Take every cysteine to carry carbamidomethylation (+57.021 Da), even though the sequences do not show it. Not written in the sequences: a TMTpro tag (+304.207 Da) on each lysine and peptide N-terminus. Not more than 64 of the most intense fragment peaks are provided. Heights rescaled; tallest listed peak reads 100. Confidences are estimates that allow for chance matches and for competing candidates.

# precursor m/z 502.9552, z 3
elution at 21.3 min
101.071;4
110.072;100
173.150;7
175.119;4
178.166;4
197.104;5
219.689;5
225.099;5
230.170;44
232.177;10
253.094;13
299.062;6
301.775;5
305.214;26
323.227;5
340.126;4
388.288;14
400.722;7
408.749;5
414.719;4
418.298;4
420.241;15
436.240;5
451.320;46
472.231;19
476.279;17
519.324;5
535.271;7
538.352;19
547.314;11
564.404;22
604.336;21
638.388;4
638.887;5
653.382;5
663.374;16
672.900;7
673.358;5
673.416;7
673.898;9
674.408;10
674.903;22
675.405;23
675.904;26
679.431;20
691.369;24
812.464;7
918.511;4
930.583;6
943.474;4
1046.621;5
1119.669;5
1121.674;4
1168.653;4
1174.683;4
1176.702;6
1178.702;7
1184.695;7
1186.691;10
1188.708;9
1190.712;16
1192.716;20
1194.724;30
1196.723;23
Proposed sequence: GNAGSHDLK (0.99)
PTMs: only the fixed ones
Precursor mass error: -0.6 ppm
Explained intensity: 42%
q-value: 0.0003
Observed mass: 1505.844 Da
Identified fragments: 110.072 [Imm-H]; 305.214 [cleaved tag]; 340.126 [internal SHD]; 408.749 [y4++]; 414.719 [b6++]; 451.320 [y1]; 472.231 [b7++]; 476.279 [b2]; 519.324 [a3]; 547.314 [b3]; 564.404 [y2]; 604.336 [b4]; 663.374 [a5]; 673.358 [b5-H2O]; 679.431 [y3]; 691.369 [b5]

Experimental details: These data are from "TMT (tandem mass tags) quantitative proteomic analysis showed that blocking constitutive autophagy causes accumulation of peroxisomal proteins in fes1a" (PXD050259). Sample origin: Arabidopsis thaliana. Sample conditions: material: seedlings; medium: MS solid medium. The digesting enzyme was trypsin. Fragmentation: HCD; instrument: Q Exactive HF.